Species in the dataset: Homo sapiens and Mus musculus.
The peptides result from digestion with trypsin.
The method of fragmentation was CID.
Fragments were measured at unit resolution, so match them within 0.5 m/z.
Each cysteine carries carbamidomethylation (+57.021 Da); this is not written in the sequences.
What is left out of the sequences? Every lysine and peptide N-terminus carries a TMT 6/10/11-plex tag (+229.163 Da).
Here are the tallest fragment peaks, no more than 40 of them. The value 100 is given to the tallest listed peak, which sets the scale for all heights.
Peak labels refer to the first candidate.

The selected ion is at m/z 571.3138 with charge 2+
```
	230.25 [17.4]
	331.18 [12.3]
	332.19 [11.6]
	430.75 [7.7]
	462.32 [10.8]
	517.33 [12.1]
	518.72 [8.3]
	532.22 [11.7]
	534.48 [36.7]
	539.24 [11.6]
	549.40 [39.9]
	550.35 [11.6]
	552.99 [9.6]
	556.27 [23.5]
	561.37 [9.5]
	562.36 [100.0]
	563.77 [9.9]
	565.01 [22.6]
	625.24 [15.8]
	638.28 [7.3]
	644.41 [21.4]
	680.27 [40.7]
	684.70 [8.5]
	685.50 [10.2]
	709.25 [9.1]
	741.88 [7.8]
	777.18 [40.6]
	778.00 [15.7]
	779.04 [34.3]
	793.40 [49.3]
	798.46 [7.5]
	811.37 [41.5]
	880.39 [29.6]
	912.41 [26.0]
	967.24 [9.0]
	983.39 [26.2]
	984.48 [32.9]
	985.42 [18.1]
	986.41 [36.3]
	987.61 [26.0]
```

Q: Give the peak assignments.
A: 562.36: precursor-H2O 2+, 793.40: b4, 811.37: y6, 680.27: b3, 880.39: b5, 625.24: y5, 331.18: b1, 517.33: b2, 462.32: y4

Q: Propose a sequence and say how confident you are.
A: TWYLSSR, confident, 99%

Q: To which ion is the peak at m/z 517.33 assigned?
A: Assignment for m/z 517.33: b2, i.e. the first 2 residues (TW), charge 1+.

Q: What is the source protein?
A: V-type immunoglobulin domain-containing suppressor of T-cell activation (Vsir, Q9D659, Mus musculus), residues 71 to 77.

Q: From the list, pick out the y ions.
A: y4, y5 and y6.

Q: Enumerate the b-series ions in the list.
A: b1, b2, b3, b4 and b5.